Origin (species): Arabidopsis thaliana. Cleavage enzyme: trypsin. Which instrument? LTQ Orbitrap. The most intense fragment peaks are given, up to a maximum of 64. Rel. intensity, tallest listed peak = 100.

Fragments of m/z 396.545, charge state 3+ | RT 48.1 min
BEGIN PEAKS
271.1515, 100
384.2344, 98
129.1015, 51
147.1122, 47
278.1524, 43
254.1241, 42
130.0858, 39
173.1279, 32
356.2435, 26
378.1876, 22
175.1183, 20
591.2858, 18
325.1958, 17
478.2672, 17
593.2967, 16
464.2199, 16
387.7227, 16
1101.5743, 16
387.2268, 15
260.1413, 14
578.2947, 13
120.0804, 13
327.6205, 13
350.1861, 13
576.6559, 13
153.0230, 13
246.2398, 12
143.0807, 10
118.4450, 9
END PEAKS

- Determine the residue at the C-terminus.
  Lysine, K.

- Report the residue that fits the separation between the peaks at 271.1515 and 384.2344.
  The interval measures 113.0829 and matches leucine or isoleucine (L/I), residue mass 113.0841.

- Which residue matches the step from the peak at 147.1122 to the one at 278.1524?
  The gap is 131.0402, which matches methionine (M), residue mass 131.0405.

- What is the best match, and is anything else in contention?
  NRLPNDSLMK
Conf.: 99%
Lower-ranked matches: none close

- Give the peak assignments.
  y1-H2O at 129.1015; y1-NH3 at 130.0858; y1 at 147.1122; b2-NH3 at 254.1241; y2-H2O at 260.1413; b2 at 271.1515; y2 at 278.1524; a3 at 356.2435; b3 at 384.2344; y4 at 478.2672; y5 at 593.2967

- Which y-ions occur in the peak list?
  y1, y2, y4 and y5.